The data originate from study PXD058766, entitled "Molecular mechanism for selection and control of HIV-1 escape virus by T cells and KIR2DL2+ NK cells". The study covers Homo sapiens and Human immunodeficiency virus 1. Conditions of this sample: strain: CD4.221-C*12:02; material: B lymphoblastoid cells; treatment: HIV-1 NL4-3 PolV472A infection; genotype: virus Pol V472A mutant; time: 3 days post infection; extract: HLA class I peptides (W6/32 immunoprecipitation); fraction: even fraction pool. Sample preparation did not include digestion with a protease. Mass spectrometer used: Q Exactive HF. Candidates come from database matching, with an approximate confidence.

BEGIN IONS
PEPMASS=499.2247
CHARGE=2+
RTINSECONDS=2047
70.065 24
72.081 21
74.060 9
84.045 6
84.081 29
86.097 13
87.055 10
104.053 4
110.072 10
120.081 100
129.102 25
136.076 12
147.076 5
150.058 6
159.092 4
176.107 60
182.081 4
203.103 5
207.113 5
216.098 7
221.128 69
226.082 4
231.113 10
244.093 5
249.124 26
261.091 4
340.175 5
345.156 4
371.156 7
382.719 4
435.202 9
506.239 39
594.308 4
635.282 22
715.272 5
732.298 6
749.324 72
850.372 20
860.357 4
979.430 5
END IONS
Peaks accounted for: 150.058: y1 +M | 435.202: y3 +RE | 506.239: y4 +A | 635.282: y5 +E | 749.324: y6 +N | 850.372: y7 +T | 249.124: b2 +FT | 261.091: y2-H2O | 732.298: y6-NH3 | 231.113: b2-H2O | 345.156: b3-H2O | 221.128: a2 | 216.098: internal TN | 226.082: internal NE-H2O | 244.093: internal NE | 74.060: imm T | 84.045: imm E-H2O | 87.055: imm N | 104.053: imm M | 120.081: imm F
Putative peptide: FTNEAREM - very strong, 99%
Modified residues: none; Chemical formula: C41H64N12O15S; Explained intensity: 63%; Cleavages seen: 6 of 7; Measured neutral mass: 996.435 Da